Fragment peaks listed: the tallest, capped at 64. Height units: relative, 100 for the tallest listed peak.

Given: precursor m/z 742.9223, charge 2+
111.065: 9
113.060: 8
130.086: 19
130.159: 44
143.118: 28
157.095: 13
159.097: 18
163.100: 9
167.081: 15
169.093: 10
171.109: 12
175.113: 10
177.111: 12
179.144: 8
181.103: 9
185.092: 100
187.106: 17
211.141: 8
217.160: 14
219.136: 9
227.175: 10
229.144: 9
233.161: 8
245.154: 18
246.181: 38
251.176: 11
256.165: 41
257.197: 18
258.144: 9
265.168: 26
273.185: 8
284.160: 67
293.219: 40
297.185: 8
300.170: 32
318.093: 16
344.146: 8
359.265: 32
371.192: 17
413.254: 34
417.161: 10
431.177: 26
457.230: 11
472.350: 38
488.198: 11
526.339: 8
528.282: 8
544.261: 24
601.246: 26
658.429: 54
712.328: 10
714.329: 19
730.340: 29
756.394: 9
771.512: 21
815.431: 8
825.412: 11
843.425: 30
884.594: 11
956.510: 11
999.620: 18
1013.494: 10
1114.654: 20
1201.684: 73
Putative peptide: (+42.01)-AAVSDDLIWLLVK (0.99)
PTMs: acetylation on the N-terminus | Bond coverage: 10 of 12 | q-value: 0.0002
Peak labels:
b2: 185.092
y10: 1201.684
b3: 284.160
y5: 658.429
a3: 256.165
y4: 472.350
y2: 246.181
int. LIW: 413.254
y3: 359.265
int. IW: 300.170
int. SDDL: 431.177
b6: 601.246
y6: 771.512
y9: 1114.654
y1-NH3: 130.086
b7: 714.329
y8: 999.620
b4: 371.192
int. VS: 187.106
int. SDD: 318.093
b2-H2O: 167.081
a2: 157.095
int. DDLI: 457.230
y7: 884.594
int. LI: 227.175
int. VSDD: 417.161
b9: 1013.494
int. AVS: 258.144
int. DDL: 344.146
int. LIWL: 526.339
int. DLIW: 528.282

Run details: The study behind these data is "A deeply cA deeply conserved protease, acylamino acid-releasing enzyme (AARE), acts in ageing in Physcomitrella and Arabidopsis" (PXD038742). Proteolysis was carried out with trypsin. The instrument was Q Exactive.